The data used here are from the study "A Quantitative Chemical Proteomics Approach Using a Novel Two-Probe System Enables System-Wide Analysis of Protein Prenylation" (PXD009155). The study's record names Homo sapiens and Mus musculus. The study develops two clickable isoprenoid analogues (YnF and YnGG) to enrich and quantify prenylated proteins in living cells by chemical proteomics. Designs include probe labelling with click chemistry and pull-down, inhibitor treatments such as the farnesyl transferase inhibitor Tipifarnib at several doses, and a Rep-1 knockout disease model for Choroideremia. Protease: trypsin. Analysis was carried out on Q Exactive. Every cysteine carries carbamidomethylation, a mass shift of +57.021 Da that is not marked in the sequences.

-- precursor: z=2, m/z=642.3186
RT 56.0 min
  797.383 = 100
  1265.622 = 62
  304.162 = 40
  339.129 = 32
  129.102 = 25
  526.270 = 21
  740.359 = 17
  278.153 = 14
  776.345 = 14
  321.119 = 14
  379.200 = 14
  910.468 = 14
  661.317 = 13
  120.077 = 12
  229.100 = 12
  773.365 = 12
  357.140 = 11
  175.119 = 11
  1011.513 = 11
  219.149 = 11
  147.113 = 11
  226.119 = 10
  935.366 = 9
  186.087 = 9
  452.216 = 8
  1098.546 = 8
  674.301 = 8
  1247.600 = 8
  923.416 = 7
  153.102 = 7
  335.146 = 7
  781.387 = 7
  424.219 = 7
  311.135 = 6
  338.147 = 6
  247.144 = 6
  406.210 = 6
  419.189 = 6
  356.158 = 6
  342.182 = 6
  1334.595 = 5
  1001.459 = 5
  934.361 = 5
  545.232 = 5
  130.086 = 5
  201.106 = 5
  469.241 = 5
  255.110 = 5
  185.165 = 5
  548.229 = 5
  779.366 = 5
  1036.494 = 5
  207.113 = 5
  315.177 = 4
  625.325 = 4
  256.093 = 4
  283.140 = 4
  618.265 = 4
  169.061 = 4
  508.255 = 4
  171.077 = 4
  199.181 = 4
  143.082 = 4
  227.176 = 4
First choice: QGSTIGVDFTMK (secure)
Modifications: none; Calculated monoisotopic mass: 1282.6227 Da; Precursor mass error: -0.1 ppm; Bond coverage: 9 of 11; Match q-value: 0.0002; Precursor neutral mass: 1282.623 Da; Order not shown by the fragments: Q1-G2, V7-D8
Peak assignments:
129.102 y1-H2O
130.086 y1-NH3
147.113 y1
169.061 b2-NH3
186.087 b2
255.110 b3-H2O
256.093 b3-NH3
278.153 y2
356.158 b4-H2O
357.140 b4-NH3
379.200 y3
419.189 internal GVDF
469.241 b5-H2O
508.255 y4-H2O
526.270 y4
625.325 b7-H2O
740.359 y6
779.366 y7-H2O
797.383 y7
910.468 y8
1011.513 y9
1098.546 y10